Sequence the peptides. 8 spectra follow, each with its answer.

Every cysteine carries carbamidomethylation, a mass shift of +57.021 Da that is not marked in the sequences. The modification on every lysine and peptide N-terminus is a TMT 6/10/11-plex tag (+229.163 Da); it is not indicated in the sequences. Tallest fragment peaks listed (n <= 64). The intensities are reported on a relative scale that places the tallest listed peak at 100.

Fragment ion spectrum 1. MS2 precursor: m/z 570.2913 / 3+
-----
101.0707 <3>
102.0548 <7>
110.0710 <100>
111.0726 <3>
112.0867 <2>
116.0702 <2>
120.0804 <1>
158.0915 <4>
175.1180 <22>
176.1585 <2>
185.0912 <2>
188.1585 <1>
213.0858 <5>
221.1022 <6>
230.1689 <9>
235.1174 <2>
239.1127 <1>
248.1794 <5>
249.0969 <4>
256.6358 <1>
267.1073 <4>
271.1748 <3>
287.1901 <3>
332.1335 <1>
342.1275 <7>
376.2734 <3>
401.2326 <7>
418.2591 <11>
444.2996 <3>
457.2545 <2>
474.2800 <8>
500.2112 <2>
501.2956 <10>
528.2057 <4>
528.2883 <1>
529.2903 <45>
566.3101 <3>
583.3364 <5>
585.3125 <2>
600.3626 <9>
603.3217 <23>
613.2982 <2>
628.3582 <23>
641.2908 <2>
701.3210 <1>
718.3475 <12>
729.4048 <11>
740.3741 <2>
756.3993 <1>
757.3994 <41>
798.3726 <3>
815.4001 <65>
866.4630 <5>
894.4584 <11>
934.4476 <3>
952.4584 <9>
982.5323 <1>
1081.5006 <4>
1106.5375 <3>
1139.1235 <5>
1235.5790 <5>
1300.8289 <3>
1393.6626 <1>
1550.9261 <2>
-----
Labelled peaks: 175.1180 (y1+), 474.2800 (y3+), 603.3217 (y4+), 718.3475 (y5+), 815.4001 (y6+), 952.4584 (y7+), 1081.5006 (y8+), 287.1901 (b1+), 401.2326 (b2+), 529.2903 (b3+), 628.3582 (b4+), 757.3994 (b5+), 894.4584 (b6+), 1106.5375 (b8+), 1235.5790 (b9+), 158.0915 (y1-NH3+), 271.1748 (y2-NH3+), 457.2545 (y3-NH3+), 585.3125 (y4-H2O+), 701.3210 (y5-NH3+), 798.3726 (y6-NH3+), 934.4476 (y7-H2O+), 740.3741 (b5-NH3+), 501.2956 (a3+), 600.3626 (a4+), 729.4048 (a5+), 866.4630 (a6+), 185.0912 (int PD-CO), 213.0858 (int PD), 235.1174 (int HP), 239.1127 (int EH-CO), 249.0969 (int EH-H2O), 267.1073 (int EH), 342.1275 (int PDE), 528.2057 (int PDEW), 641.2908 (int PDEWL), 101.0707 (imm Q), 102.0548 (imm E), 110.0710 (imm H), 112.0867 (imm R-NH3), 230.1689 (whole tag), 111.0726 (imm H isotope)
Matches:
#1 GNQVEHPDEWLR, near certain, 99%

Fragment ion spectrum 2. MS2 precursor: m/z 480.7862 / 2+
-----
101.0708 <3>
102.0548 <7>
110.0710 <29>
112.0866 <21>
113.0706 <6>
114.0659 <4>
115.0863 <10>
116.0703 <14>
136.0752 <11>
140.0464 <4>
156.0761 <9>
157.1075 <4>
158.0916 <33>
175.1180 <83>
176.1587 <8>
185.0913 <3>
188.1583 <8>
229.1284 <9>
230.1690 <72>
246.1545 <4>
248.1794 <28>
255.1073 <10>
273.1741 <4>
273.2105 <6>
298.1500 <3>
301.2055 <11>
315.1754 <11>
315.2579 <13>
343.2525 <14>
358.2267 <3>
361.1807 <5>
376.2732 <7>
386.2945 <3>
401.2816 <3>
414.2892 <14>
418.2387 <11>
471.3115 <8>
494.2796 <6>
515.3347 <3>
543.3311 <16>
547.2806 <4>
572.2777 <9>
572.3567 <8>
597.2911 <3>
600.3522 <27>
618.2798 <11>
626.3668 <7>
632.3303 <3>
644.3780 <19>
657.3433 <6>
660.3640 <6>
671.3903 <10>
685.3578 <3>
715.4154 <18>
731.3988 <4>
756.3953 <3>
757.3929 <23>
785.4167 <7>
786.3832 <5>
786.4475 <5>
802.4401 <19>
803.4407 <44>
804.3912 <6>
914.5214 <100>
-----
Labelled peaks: 175.1180 (y1+), 246.1545 (y2+), 418.2387 (y4+), 547.2806 (y5+), 660.3640 (y6+), 301.2055 (b1+), 414.2892 (b2+), 543.3311 (b3+), 644.3780 (b4+), 715.4154 (b5+), 786.4475 (b6+), 157.1075 (y1-H2O+), 158.0916 (y1-NH3+), 229.1284 (y2-NH3+), 626.3668 (b4-H2O+), 273.2105 (a1+), 386.2945 (a2+), 515.3347 (a3+), 102.0548 (imm E), 112.0866 (imm R-NH3), 230.1690 (whole tag)
Matches:
#1 AIETAAR, near certain, 99%

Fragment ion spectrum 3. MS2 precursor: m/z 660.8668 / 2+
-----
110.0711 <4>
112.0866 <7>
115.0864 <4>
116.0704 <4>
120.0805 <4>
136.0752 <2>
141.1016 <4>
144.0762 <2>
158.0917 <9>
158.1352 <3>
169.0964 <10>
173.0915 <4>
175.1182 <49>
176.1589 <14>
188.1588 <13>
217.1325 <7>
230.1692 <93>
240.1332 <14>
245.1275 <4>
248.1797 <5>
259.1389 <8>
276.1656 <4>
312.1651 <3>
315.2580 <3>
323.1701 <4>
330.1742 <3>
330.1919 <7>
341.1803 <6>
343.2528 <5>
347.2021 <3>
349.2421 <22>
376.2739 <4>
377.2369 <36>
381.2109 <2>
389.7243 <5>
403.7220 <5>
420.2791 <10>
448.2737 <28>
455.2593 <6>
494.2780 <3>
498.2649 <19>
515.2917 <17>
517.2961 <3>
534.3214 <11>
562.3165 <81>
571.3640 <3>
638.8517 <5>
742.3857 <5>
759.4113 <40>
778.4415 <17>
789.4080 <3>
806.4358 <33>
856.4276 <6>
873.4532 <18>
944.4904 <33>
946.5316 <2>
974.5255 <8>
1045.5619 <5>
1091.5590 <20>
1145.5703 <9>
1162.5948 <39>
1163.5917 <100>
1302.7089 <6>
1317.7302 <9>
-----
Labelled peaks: 175.1182 (y1+), 276.1656 (y2+), 347.2021 (y3+), 515.2917 (y5+), 759.4113 (y7+), 873.4532 (y8+), 944.4904 (y9+), 377.2369 (b1+), 448.2737 (b2+), 562.3165 (b3+), 806.4358 (b5+), 974.5255 (b7+), 1045.5619 (b8+), 158.0917 (y1-NH3+), 259.1389 (y2-NH3+), 330.1742 (y3-NH3+), 498.2649 (y5-NH3+), 323.1701 (y6-NH3++), 742.3857 (y7-NH3+), 856.4276 (y8-NH3+), 789.4080 (b5-NH3+), 349.2421 (a1+), 420.2791 (a2+), 534.3214 (a3+), 778.4415 (a5+), 946.5316 (a7+), 141.1016 (int PA-CO), 169.0964 (int PA), 173.0915 (int AT), 217.1325 (int PF-CO), 240.1332 (int PAA), 245.1275 (int PF), 341.1803 (int PAAT), 112.0866 (imm R-NH3), 120.0805 (imm F), 230.1692 (whole tag)
Matches:
#1 FANPFPAATR, near certain, 99%

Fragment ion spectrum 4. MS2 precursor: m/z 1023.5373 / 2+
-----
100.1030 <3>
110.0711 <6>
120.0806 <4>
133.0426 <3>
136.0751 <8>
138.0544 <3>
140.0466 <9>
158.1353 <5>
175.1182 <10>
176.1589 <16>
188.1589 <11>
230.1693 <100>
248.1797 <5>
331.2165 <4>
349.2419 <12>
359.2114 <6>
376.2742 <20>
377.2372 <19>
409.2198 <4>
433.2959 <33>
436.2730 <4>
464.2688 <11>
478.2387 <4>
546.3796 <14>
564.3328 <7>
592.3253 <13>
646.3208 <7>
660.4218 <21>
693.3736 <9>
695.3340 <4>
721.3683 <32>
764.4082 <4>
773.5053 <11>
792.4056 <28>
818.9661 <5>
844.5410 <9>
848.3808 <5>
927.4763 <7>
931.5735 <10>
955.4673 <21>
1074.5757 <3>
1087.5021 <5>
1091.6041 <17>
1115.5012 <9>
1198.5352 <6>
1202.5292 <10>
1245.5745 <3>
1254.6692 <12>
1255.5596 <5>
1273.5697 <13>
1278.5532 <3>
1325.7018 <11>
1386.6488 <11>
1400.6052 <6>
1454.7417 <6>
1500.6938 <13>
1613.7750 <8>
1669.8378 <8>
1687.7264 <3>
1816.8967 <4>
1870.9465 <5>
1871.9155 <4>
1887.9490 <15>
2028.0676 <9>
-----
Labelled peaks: 376.2742 (y1+), 433.2959 (y2+), 546.3796 (y3+), 660.4218 (y4+), 773.5053 (y5+), 844.5410 (y6+), 931.5735 (y7+), 1091.6041 (y8+), 1254.6692 (y9+), 1325.7018 (y10+), 1454.7417 (y11+), 1669.8378 (y13+), 377.2372 (b1+), 464.2688 (b2+), 592.3253 (b3+), 721.3683 (b4+), 792.4056 (b5+), 955.4673 (b6+), 1115.5012 (b7+), 1202.5292 (b8+), 1273.5697 (b9+), 1386.6488 (b10+), 1500.6938 (b11+), 1613.7750 (b12+), 1074.5757 (y8-NH3+), 1255.5596 (b9-H2O+), 349.2419 (a1+), 436.2730 (a2+), 564.3328 (a3+), 693.3736 (a4+), 764.4082 (a5+), 927.4763 (a6+), 1087.5021 (a7+), 1245.5745 (a9+), 120.0806 (imm F), 133.0426 (imm C(cam)), 136.0751 (imm Y), 230.1693 (whole tag)
Matches:
#1 FSQEAYCSALNLGK, near certain, 99%

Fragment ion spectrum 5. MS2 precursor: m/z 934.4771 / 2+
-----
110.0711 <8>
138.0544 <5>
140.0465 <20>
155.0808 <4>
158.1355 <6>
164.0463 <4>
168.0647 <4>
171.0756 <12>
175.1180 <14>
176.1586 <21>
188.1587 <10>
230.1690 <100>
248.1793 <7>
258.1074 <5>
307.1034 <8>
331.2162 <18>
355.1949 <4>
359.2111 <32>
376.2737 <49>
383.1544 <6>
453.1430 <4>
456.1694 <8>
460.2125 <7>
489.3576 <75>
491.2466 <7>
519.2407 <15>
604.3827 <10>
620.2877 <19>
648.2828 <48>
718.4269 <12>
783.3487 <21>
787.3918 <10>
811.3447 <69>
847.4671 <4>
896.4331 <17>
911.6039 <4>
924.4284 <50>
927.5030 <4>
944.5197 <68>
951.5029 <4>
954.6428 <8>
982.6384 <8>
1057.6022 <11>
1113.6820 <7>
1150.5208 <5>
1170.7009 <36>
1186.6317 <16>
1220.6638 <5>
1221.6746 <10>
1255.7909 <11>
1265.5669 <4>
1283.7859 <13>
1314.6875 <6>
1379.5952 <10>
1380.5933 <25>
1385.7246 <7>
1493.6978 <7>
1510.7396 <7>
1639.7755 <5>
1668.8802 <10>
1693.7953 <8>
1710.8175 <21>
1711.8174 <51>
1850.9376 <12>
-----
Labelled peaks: 376.2737 (y1+), 489.3576 (y2+), 604.3827 (y3+), 718.4269 (y4+), 847.4671 (y5+), 944.5197 (y6+), 1057.6022 (y7+), 1220.6638 (y8+), 359.2111 (b1+), 519.2407 (b2+), 648.2828 (b3+), 811.3447 (b4+), 924.4284 (b5+), 1150.5208 (b7+), 1379.5952 (b9+), 331.2162 (a1+), 491.2466 (a2+), 620.2877 (a3+), 783.3487 (a4+), 896.4331 (a5+), 453.1430 (int CEY), 456.1694 (int PEND), 230.1690 (whole tag)
Matches:
#1 ECEYLPENDLK, near certain, 99%

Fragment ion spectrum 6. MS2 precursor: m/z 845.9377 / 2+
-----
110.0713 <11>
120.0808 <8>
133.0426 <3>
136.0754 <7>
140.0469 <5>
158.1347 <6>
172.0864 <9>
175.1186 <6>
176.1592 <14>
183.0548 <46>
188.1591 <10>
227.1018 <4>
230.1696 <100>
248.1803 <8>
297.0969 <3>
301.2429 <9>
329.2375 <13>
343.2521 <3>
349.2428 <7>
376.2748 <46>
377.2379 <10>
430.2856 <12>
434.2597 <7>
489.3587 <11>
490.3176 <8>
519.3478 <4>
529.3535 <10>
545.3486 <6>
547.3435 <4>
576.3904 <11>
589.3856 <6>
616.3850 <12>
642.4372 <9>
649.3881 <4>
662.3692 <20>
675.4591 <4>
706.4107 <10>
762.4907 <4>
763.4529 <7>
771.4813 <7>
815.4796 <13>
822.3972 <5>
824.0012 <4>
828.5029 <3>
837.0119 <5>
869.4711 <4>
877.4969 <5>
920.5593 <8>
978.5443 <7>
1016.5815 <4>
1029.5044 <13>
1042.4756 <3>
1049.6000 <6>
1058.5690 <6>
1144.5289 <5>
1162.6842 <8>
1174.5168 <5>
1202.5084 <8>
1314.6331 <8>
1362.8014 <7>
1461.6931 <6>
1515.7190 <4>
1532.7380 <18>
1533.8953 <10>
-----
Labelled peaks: 376.2748 (y1+), 489.3587 (y2+), 649.3881 (y3+), 706.4107 (y4+), 869.4711 (y5+), 1029.5044 (y6+), 1144.5289 (y7+), 1314.6331 (y9+), 377.2379 (b1+), 434.2597 (b2+), 547.3435 (b3+), 662.3692 (b4+), 822.3972 (b5+), 1042.4756 (b7+), 1202.5084 (b8+), 349.2428 (a1+), 519.3478 (a3+), 1174.5168 (a8+), 120.0808 (imm F), 133.0426 (imm C(cam)), 136.0754 (imm Y), 230.1696 (whole tag)
Matches:
#1 FGLDCYGCIK, near certain, 99%

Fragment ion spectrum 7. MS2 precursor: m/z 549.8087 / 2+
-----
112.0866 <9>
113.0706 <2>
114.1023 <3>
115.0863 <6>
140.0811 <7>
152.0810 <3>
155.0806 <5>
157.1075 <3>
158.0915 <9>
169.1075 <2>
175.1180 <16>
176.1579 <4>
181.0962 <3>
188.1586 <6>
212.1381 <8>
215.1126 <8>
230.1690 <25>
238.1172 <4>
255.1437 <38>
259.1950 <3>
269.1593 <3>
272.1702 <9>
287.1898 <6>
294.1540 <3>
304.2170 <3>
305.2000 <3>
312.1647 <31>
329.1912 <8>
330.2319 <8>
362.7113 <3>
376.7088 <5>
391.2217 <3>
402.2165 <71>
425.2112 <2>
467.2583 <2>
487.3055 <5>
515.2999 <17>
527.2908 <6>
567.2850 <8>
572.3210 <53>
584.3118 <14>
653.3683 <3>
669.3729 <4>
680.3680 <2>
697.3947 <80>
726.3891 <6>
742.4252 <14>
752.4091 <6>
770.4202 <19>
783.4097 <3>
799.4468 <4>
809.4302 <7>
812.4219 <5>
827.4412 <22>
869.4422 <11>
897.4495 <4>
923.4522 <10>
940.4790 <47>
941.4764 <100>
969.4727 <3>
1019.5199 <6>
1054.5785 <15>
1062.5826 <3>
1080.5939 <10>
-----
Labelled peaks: 175.1180 (y1+), 272.1702 (y2+), 329.1912 (y3+), 527.2908 (y5+), 584.3118 (y6+), 697.3947 (y7+), 812.4219 (y8+), 287.1898 (b1+), 402.2165 (b2+), 515.2999 (b3+), 572.3210 (b4+), 669.3729 (b5+), 770.4202 (b6+), 827.4412 (b7+), 157.1075 (y1-H2O+), 158.0915 (y1-NH3+), 255.1437 (y2-NH3+), 312.1647 (y3-NH3+), 567.2850 (y6-NH3+), 680.3680 (y7-NH3+), 752.4091 (b6-H2O+), 809.4302 (b7-H2O+), 259.1950 (a1+), 487.3055 (a3+), 742.4252 (a6+), 799.4468 (a7+), 155.0806 (int GP), 112.0866 (imm R-NH3), 230.1690 (whole tag)
Matches:
#1 GDIGPTGPR, near certain, 99%

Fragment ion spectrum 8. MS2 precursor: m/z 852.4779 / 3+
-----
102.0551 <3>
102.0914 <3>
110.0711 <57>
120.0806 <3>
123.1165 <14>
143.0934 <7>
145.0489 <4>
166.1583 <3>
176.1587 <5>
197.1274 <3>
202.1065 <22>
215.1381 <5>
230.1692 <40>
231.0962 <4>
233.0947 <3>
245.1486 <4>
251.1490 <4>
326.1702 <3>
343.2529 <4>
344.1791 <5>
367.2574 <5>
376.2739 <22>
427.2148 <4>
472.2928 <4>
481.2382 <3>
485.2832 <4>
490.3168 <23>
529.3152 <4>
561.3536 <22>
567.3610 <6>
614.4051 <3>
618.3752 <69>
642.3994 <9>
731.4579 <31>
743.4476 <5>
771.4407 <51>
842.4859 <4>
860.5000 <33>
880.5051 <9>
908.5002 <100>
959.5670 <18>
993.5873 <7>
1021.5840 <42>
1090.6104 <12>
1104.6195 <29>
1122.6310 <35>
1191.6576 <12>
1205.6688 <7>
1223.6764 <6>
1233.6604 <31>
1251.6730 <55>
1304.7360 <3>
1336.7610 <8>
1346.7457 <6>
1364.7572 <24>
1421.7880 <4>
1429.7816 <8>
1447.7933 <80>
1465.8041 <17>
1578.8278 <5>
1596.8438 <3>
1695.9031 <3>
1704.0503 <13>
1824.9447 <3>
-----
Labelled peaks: 376.2739 (y1+), 490.3168 (y2+), 561.3536 (y3+), 618.3752 (y4+), 731.4579 (y5+), 860.5000 (y6+), 959.5670 (y7+), 1090.6104 (y8+), 1191.6576 (y9+), 1304.7360 (y10+), 343.2529 (b1+), 472.2928 (b2+), 529.3152 (b3+), 642.3994 (b4+), 771.4407 (b5+), 908.5002 (b6+), 1021.5840 (b7+), 1122.6310 (b8+), 1251.6730 (b9+), 1364.7572 (b10+), 1465.8041 (b11+), 1596.8438 (b12+), 1695.9031 (b13+), 1824.9447 (b14+), 842.4859 (y6-H2O+), 1104.6195 (b8-H2O+), 1233.6604 (b9-H2O+), 1346.7457 (b10-H2O+), 1447.7933 (b11-H2O+), 1578.8278 (b12-H2O+), 614.4051 (a4+), 743.4476 (a5+), 880.5051 (a6+), 993.5873 (a7+), 1223.6764 (a9+), 1336.7610 (a10+), 197.1274 (int LT-H2O), 215.1381 (int LT), 231.0962 (int TE), 233.0947 (int TM), 251.1490 (int HL), 326.1702 (int LTE-H2O), 344.1791 (int LTE), 481.2382 (int EHLT), 102.0551 (imm E), 110.0711 (imm H), 230.1692 (whole tag)
Matches:
#1 IEGLEHLTELTMVELGANK, near certain, 99%

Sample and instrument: In terms of species, the sample is from Nematostella vectensis. The study defines the extracellular matrix proteome (matrisome) of the sea anemone Nematostella vectensis and how it changes across life stages. Decellularized mesoglea from planula larvae (3 dpf), primary polyps (10 dpf) and adults was analysed in biological triplicates by TMT9plex quantitative proteomics with high pH fractionation. The enzyme used for digestion was trypsin. The experiment used Q Exactive as its mass spectrometer.